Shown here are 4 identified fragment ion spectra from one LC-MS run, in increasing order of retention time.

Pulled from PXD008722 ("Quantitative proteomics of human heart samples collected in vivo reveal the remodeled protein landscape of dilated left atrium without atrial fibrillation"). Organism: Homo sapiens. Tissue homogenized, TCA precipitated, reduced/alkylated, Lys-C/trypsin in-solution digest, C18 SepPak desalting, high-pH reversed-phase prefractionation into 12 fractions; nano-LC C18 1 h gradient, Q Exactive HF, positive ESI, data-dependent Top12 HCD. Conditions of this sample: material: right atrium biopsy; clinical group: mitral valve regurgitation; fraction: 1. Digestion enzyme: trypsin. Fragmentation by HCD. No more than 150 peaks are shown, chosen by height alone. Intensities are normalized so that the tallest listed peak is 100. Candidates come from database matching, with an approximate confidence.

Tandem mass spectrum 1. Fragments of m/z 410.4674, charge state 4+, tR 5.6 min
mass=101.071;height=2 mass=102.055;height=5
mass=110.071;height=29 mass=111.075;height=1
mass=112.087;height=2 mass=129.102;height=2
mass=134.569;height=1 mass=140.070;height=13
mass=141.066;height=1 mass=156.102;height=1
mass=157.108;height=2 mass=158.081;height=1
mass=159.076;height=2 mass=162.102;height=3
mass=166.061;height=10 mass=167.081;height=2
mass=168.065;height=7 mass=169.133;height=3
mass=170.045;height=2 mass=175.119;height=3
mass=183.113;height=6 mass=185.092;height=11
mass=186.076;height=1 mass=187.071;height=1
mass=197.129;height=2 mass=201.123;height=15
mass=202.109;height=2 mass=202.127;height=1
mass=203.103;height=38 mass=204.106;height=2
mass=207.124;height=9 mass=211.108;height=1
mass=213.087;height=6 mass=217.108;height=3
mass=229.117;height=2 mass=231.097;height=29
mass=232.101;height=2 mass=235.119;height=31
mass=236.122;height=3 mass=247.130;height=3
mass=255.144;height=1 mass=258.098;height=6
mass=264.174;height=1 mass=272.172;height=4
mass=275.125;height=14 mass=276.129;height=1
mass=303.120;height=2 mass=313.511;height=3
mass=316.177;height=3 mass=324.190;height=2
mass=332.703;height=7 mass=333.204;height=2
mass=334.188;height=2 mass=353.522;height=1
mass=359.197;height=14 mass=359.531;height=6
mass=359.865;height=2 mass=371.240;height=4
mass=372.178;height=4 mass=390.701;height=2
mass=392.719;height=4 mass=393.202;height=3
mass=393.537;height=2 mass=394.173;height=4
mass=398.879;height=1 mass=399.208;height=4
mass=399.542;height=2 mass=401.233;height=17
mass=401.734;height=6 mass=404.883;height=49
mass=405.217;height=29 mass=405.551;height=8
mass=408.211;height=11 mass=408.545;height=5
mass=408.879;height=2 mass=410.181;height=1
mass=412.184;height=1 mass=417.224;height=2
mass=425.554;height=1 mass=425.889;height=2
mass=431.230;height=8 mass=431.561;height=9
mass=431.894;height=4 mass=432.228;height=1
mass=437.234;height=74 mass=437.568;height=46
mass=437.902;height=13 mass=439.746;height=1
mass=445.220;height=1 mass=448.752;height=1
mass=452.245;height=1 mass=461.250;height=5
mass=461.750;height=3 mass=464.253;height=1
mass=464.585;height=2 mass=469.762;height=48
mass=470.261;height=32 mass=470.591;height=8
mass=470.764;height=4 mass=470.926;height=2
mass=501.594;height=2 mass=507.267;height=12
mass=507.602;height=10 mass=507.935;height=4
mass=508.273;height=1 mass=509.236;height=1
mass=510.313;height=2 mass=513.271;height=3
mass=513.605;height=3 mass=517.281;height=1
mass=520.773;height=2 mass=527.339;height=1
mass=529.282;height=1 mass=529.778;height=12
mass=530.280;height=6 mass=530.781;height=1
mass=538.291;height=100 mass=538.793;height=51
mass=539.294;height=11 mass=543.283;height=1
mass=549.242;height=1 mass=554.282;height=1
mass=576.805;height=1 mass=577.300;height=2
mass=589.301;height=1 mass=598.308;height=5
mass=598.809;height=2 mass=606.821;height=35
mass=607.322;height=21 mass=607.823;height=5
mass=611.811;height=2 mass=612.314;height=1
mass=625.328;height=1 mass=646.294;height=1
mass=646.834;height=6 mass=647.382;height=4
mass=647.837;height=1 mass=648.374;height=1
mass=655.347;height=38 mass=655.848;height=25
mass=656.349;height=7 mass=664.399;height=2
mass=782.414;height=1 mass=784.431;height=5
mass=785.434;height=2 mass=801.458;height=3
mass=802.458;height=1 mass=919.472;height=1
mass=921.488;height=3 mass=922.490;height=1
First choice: TEVPHHHHHRVPR [firm, 99%]
Modifications: none; Theoretical neutral mass: 1637.8400 Da; Protein: Sarcoplasmic reticulum histidine-rich calcium-binding protein (HRC, P23327); Observed mass: 1637.840 Da
Identified fragments:
E immonium	102.055
H immonium	110.071
H immonium isotope	111.075
R-NH3 immonium	112.087
y1-H2O	157.108
internal VP-CO	169.133
y1	175.119
internal VP	197.129
internal EV-CO	201.123
internal EV-CO isotope	202.127
a2	203.103
a2 isotope	204.106
internal PH-CO	207.124
internal EV-H2O	211.108
b2-H2O	213.087
internal EV	229.117
b2	231.097
b2 isotope	232.101
internal PH	235.119
internal PH isotope	236.122
internal HH-CO	247.130
y2-NH3	255.144
y4^2+	264.174
y2	272.172
internal HH	275.125
internal HH isotope	276.129
y7^3+	313.511
y5-NH3^2+	324.190
y5^2+	332.703
y5^2+ isotope	333.204
internal VPH	334.188
y8^3+	359.197
y8^3+ isotope	359.531
y8^3+ 2nd isotope	359.865
y3	371.240
internal PHH	372.178
y6-NH3^2+	392.719
y6^2+	401.233
y6^2+ isotope	401.734
y9^3+	404.883
y9^3+ isotope	405.217
y9^3+ 2nd isotope	405.551
internal HHH	412.184
y10^3+	437.234
y10^3+ isotope	437.568
y10^3+ 2nd isotope	437.902
y7-NH3^2+	461.250
y7-NH3^2+ isotope	461.750
y7^2+	469.762
y7^2+ isotope	470.261
y7^2+ 2nd isotope	470.764
internal PHHH	509.236
y4-NH3	510.313
y12^3+	513.271
y12^3+ isotope	513.605
y4	527.339
y8-NH3^2+	529.778
y8-NH3^2+ isotope	530.280
y8-NH3^2+ 2nd isotope	530.781
y8^2+	538.291
y8^2+ isotope	538.793
y8^2+ 2nd isotope	539.294
internal HHHH	549.242
y9-NH3^2+	598.308
y9-NH3^2+ isotope	598.809
y9^2+	606.821
y9^2+ isotope	607.322
y9^2+ 2nd isotope	607.823
internal PHHHH	646.294
y10-NH3^2+	646.834
y10^2+	655.347
y10^2+ isotope	655.848
y10^2+ 2nd isotope	656.349
y5	664.399
y6-NH3	784.431
y6-NH3 isotope	785.434
y6	801.458
y6 isotope	802.458
y7-NH3	921.488
y7-NH3 isotope	922.490

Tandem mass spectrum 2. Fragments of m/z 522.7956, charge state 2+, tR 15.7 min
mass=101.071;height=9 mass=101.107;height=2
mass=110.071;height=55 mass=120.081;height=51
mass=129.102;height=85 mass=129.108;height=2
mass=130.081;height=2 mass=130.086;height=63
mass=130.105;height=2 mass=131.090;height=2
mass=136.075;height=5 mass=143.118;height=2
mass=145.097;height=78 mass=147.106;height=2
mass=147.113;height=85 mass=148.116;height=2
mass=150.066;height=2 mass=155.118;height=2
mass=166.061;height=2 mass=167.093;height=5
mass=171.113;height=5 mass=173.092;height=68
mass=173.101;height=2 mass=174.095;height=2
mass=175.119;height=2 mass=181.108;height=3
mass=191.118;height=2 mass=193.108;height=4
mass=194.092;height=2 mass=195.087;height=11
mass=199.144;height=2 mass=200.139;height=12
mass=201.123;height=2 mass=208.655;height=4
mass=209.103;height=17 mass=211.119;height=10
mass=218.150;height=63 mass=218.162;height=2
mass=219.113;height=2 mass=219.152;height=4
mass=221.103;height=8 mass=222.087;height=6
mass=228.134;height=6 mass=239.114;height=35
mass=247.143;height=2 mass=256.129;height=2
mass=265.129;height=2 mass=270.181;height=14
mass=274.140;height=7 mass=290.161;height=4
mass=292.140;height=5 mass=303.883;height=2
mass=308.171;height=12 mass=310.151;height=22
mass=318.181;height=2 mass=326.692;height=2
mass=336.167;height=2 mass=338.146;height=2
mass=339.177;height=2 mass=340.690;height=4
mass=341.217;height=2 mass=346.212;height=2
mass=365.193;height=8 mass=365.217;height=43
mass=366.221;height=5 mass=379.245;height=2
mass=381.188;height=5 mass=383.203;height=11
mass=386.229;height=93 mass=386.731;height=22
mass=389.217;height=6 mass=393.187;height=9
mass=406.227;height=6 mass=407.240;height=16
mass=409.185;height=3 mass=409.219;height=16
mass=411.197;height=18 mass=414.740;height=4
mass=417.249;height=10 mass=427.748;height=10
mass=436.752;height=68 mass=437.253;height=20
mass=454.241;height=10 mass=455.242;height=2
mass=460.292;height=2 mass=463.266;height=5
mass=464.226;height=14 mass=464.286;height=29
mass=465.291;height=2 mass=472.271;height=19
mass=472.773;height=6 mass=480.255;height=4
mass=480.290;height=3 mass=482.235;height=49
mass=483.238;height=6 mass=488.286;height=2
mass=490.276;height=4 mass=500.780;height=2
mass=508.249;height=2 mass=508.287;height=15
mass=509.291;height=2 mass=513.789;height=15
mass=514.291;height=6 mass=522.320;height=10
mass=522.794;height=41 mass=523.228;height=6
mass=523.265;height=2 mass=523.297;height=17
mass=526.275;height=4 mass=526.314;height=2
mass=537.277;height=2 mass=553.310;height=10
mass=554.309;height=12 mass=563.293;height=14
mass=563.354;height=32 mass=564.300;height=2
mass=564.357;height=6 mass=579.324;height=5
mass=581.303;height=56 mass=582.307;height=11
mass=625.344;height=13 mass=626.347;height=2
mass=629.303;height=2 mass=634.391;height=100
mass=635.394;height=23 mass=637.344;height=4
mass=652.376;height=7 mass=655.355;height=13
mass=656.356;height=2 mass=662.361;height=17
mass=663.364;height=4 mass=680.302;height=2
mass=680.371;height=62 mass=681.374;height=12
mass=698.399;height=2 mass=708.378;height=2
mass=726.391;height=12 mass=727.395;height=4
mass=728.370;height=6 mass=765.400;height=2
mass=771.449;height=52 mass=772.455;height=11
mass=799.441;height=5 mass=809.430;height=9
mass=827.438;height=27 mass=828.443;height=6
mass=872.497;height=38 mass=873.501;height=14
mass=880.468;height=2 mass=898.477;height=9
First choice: TATHAVVFAK [firm, 99%]
Modifications: none; Theoretical neutral mass: 1043.5764 Da; Protein: Peroxisomal acyl-coenzyme A oxidase 3 (ACOX3, O15254); Observed mass: 1043.577 Da
Identified fragments:
K immonium	101.107
H immonium	110.071
F immonium	120.081
y1-H2O	129.102
y1-NH3	130.086
y1-NH3 isotope	131.090
internal AV-CO	143.118
a2	145.097
y1	147.113
y1 isotope	148.116
internal AV	171.113
b2	173.092
b2 isotope	174.095
internal HA-CO	181.108
internal FA-CO	191.118
internal VV	199.144
y2-H2O	200.139
y2-NH3	201.123
internal HA	209.103
internal TH-CO	211.119
y2	218.150
internal FA	219.113
y2 isotope	219.152
internal TH-H2O	221.103
internal TH	239.114
internal VF	247.143
b3-H2O	256.129
internal AVV	270.181
b3	274.140
internal ATH-H2O	292.140
internal HAV	308.171
internal ATH	310.151
internal VFA	318.181
b7^2+	340.690
internal VVF	346.212
y3	365.217
y3 isotope	366.221
internal ATHA	381.188
a4	383.203
y7^2+	386.229
y7^2+ isotope	386.731
b4-H2O	393.187
internal HAVV	407.240
internal THAV	409.219
b4	411.197
internal AVVF	417.249
y8-H2O^2+	427.748
y8^2+	436.752
y8^2+ isotope	437.253
a5	454.241
a5 isotope	455.242
y9-H2O^2+	463.266
b5-H2O	464.226
y4	464.286
y4 isotope	465.291
y9^2+	472.271
y9^2+ isotope	472.773
b5	482.235
b5 isotope	483.238
prec-H2O^2+	513.789
prec-H2O^2+ isotope	514.291
prec^2+	522.794
prec^2+ isotope	523.297
a6	553.310
b6-H2O	563.293
y5	563.354
b6-H2O isotope	564.300
y5 isotope	564.357
b6	581.303
b6 isotope	582.307
y6	634.391
y6 isotope	635.394
a7	652.376
b7-H2O	662.361
b7-H2O isotope	663.364
b7	680.371
b7 isotope	681.374
y7	771.449
y7 isotope	772.455
a8	799.441
b8-H2O	809.430
b8	827.438
b8 isotope	828.443
y8	872.497
y8 isotope	873.501
b9-H2O	880.468
b9	898.477

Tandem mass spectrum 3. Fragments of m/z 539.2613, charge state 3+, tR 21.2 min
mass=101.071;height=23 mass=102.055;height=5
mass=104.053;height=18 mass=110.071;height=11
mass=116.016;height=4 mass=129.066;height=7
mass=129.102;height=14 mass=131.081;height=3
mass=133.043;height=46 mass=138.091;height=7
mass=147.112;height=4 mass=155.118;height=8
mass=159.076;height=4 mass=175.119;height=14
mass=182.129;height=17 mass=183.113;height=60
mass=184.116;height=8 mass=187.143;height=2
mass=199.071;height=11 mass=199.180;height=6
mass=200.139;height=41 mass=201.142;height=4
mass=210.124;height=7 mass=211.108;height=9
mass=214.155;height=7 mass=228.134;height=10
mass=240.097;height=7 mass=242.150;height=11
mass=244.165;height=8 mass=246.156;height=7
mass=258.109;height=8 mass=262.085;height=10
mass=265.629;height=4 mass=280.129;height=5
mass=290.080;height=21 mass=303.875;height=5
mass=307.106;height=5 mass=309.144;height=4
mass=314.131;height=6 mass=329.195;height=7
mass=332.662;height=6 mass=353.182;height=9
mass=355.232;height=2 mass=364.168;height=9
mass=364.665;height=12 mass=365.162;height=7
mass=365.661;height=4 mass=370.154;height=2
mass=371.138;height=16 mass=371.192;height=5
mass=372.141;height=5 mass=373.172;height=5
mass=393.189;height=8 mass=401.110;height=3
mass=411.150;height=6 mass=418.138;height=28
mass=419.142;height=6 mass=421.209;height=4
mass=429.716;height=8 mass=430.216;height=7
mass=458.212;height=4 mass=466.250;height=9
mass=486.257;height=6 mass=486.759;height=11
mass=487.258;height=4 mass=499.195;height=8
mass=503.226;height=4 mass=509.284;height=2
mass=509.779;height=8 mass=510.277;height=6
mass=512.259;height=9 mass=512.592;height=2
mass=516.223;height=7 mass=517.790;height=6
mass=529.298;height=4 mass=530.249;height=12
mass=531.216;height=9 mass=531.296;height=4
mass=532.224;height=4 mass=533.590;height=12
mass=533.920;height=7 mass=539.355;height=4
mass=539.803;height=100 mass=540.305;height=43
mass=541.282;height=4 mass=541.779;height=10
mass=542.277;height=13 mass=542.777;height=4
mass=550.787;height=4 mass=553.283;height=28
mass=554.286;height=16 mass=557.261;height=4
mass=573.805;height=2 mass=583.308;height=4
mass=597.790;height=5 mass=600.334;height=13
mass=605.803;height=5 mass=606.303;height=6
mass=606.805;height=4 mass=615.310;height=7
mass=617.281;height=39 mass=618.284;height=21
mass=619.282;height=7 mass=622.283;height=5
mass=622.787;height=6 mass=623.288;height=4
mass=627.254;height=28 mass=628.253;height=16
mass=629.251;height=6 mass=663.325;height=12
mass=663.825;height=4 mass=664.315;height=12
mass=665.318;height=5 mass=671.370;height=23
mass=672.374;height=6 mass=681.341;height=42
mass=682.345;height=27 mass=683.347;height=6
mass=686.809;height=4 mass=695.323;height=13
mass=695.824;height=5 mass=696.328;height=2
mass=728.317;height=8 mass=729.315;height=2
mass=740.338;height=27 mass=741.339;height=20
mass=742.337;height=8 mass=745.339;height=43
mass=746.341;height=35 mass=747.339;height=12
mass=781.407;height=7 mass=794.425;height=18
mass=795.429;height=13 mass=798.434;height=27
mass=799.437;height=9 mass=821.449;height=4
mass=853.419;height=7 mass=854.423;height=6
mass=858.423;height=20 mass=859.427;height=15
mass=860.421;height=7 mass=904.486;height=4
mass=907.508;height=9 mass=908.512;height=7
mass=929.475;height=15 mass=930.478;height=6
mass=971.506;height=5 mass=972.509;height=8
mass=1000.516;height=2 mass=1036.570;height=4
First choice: QVC(cam)EQLIQSHM(ox)AR [firm, 99%]
Modifications: carbamidomethylation on C3 and oxidation on M11; Theoretical neutral mass: 1614.7606 Da; Protein: Collagen alpha-1(XIV) chain (COL14A1, Q05707); Observed mass: 1614.762 Da
Identified fragments:
a1	101.071
E immonium	102.055
M immonium	104.053
H immonium	110.071
C(cam) immonium	133.043
y1	175.119
a2	200.139
a2 isotope	201.142
b2-H2O	210.124
b2-NH3	211.108
b2	228.134
y2	246.156
y4^2+	265.629
y5^2+	309.144
y3-CH4SO	329.195
internal EQL-H2O	353.182
internal QLI	355.232
y6-H2O^2+	364.168
b3-H2O	370.154
b3-NH3	371.138
internal EQL	371.192
b3-NH3 isotope	372.141
y6^2+	373.172
y3	393.189
internal C(cam)EQ	418.138
internal C(cam)EQ isotope	419.142
y7^2+	429.716
y7^2+ isotope	430.216
y4-CH4SO	466.250
y8^2+	486.257
b4-H2O	499.195
y4	530.249
y9-H2O^2+	541.282
y9-NH3^2+	541.779
y9-NH3^2+ isotope	542.277
y9-NH3^2+ 2nd isotope	542.777
y5-CH4SO	553.283
y5-CH4SO isotope	554.286
y10-H2O^2+	605.803
y10-H2O^2+ isotope	606.303
y10-H2O^2+ 2nd isotope	606.805
y5	617.281
y5 isotope	618.284
y5 2nd isotope	619.282
b5-H2O	627.254
b5-H2O isotope	628.253
b5-H2O 2nd isotope	629.251
y6-CH4SO	681.341
y6-CH4SO isotope	682.345
y6-CH4SO 2nd isotope	683.347
y6-NH3	728.317
y6-NH3 isotope	729.315
b6-H2O	740.338
b6-H2O isotope	741.339
b6-H2O 2nd isotope	742.337
y6	745.339
y6 isotope	746.341
y6 2nd isotope	747.339
y7-CH4SO	794.425
y7-CH4SO isotope	795.429
b7-H2O	853.419
b7-H2O isotope	854.423
y7	858.423
y7 isotope	859.427
y8-CH4SO	907.508
y8-CH4SO isotope	908.512
y8	971.506

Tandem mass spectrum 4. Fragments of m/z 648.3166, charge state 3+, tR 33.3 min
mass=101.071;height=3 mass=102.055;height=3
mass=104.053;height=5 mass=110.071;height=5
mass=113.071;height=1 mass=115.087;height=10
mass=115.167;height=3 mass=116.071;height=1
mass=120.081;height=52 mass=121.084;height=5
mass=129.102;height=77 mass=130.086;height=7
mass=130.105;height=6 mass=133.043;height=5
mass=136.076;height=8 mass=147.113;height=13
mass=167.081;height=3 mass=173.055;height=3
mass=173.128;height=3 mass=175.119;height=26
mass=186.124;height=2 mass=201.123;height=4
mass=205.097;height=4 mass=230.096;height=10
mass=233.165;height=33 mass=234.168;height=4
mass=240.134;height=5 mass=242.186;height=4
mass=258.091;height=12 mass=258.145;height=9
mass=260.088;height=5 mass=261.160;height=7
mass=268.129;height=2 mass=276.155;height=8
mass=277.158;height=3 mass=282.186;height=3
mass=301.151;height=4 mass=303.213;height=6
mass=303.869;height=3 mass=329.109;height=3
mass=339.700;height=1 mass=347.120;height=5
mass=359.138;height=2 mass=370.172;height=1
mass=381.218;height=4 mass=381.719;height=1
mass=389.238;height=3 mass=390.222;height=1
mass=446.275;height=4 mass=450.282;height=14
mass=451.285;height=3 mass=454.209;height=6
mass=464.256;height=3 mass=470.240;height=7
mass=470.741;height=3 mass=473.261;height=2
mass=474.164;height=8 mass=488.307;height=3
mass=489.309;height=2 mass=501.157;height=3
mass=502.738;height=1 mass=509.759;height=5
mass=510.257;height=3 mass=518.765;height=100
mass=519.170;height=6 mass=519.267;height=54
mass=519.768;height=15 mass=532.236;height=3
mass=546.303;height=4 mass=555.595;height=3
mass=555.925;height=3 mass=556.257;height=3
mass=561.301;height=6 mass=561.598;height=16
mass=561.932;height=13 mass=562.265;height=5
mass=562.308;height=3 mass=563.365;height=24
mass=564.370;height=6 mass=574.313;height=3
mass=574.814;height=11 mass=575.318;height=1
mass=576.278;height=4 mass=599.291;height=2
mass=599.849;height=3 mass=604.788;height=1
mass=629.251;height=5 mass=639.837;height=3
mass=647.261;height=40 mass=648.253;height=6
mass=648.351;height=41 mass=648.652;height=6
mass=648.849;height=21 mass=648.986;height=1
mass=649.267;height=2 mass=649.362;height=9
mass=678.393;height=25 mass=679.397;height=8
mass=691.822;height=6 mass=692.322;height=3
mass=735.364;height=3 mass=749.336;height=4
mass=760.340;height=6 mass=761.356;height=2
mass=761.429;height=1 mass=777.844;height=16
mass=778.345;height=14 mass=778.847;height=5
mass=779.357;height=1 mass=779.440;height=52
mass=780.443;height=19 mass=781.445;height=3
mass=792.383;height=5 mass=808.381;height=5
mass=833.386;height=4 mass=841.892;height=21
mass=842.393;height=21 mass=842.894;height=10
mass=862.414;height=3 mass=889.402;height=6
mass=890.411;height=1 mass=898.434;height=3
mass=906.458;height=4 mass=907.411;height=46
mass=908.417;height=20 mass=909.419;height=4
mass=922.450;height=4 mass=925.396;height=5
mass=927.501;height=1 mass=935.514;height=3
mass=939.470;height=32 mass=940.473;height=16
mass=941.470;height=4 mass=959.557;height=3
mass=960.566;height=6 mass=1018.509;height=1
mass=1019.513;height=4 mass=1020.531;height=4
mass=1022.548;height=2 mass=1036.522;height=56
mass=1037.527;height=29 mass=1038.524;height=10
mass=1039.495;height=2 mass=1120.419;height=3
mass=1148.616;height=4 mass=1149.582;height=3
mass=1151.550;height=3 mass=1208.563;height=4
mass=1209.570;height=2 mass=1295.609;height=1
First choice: FLKGDSSGDPC(cam)TDLFKR [firm, 99%]
Modifications: carbamidomethylation on C11; Theoretical neutral mass: 1941.9255 Da; Protein: TP53-regulated inhibitor of apoptosis 1 (TRIAP1, O43715); Observed mass: 1941.928 Da
Identified fragments:
F immonium	120.081
F immonium isotope	121.084
C(cam) immonium	133.043
internal GD	173.055
y1	175.119
b3-H2O^2+	186.124
internal PC(cam)-CO	230.096
a2	233.165
a2 isotope	234.168
internal LK	242.186
internal PC(cam)	258.091
internal GDS	260.088
b2	261.160
y4^2+	282.186
internal KGD	301.151
y2	303.213
y5^2+	339.700
internal GDSS	347.120
internal PC(cam)T	359.138
y6-H2O^2+	381.218
y6-H2O^2+ isotope	381.719
y6^2+	390.222
b4	446.275
y3	450.282
y3 isotope	451.285
b9^2+	454.209
y7^2+	470.240
y7^2+ isotope	470.741
internal DPC(cam)T	474.164
b10^2+	502.738
y8-H2O^2+	509.759
y8-H2O^2+ isotope	510.257
y8^2+	518.765
y8^2+ isotope	519.267
y8^2+ 2nd isotope	519.768
b5	561.301
y15^3+	561.598
y15^3+ isotope	561.932
y15^3+ 2nd isotope	562.265
y4	563.365
y4 isotope	564.370
y9^2+	576.278
y16^3+	599.291
y10^2+	604.788
y5	678.393
y5 isotope	679.397
y12^2+	691.822
y12^2+ isotope	692.322
b7	735.364
y13^2+	749.336
y6-H2O	761.429
y14^2+	777.844
y14^2+ isotope	778.345
y14^2+ 2nd isotope	778.847
y6	779.440
y6 isotope	780.443
y6 2nd isotope	781.445
b8	792.383
y15-NH3^2+	833.386
y15^2+	841.892
y15^2+ isotope	842.393
y15^2+ 2nd isotope	842.894
b9-H2O	889.402
b9-H2O isotope	890.411
y16^2+	898.434
b9	907.411
b9 isotope	908.417
b9 2nd isotope	909.419
y7-NH3	922.450
y7	939.470
y7 isotope	940.473
y7 2nd isotope	941.470
y8-H2O	1018.509
y8	1036.522
y8 isotope	1037.527
y8 2nd isotope	1038.524
y9	1151.550
y10	1208.563
y10 isotope	1209.570
y11	1295.609